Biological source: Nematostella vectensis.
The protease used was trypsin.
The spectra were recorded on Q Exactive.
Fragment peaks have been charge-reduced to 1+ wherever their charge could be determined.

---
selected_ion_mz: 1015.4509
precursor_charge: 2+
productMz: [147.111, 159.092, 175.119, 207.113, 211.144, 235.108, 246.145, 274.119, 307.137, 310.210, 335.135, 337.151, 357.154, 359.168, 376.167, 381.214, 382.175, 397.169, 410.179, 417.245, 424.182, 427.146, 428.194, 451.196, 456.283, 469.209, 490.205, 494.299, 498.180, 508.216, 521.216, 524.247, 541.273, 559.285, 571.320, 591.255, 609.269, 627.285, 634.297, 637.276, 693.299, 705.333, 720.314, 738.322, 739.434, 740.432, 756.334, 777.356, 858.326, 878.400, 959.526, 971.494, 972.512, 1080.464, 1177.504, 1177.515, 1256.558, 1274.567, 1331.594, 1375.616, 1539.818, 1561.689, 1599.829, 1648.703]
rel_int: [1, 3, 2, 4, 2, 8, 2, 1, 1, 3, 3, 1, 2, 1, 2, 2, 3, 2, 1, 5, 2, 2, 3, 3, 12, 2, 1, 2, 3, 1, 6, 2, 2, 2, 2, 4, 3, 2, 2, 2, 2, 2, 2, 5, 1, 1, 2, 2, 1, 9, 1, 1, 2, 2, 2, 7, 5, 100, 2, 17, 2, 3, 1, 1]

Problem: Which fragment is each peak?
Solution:
175.12,y1
417.25,y3
777.36,y7
878.40,y8
1080.46,y10
1177.52,y11
1274.57,y12
1375.62,y13
1561.69,y14
235.11,b2
382.18,b3
469.21,b4
756.33,b6
1256.56,y12-H2O
451.20,b4-H2O
637.28,b5-H2O
738.32,b6-H2O
207.11,a2
274.12,int(SW)
397.17,int(PPSD)
159.09,imm W

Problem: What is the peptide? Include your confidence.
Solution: AYFSWTPPSDTGGMDIER
Assignment confidence: high, 99%

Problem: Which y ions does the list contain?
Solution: y1, y3, y7, y8, y10, y11, y12, y13 and y14.

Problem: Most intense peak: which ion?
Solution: Identity of m/z 1274.567: y12 - the last 12 residues (PPSDTGGMDIER), charge 1+.

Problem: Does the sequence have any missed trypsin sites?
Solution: None.